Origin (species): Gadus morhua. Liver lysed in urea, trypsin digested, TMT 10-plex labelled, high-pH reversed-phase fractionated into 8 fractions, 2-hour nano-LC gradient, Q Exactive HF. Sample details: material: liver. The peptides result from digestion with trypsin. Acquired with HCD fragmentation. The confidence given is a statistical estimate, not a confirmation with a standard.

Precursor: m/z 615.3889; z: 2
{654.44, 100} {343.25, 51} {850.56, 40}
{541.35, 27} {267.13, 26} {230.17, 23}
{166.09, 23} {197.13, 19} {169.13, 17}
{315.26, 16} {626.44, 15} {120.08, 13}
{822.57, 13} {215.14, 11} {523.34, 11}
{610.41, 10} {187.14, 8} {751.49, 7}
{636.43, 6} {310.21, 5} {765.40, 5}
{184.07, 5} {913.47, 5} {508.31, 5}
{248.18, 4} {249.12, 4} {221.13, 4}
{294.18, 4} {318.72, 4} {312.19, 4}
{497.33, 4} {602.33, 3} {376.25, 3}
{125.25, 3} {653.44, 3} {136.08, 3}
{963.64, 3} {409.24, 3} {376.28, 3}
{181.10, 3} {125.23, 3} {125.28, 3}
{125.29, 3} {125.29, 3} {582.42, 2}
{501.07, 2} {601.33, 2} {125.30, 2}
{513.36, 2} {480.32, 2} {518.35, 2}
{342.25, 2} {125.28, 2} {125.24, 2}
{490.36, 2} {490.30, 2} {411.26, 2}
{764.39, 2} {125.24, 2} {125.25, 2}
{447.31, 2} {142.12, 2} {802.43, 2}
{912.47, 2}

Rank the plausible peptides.
[TMT6plex]-IPTLPVITF 99%

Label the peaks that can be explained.
b4 (654.44) | b1 (343.25) | b6 (850.56) | b3 (541.35) | y2 (267.13) | whole tag (230.17) | y1 (166.09) | internal PV (197.13) | internal PV-CO (169.13) | a1 (315.26) | a4 (626.44) | immonium F (120.08) | a6 (822.57) | internal TL (215.14) | b3-H2O (523.34) | internal TL-CO (187.14) | b5 (751.49) | b4-H2O (636.43) | internal LPV (310.21) | internal PTLPV (508.31) | y2-H2O (249.12) | internal PTL-H2O (294.18) | internal PTL (312.19) | b7 (963.64) | internal PTLP (409.24) | a3 (513.36) | internal TLPV (411.26)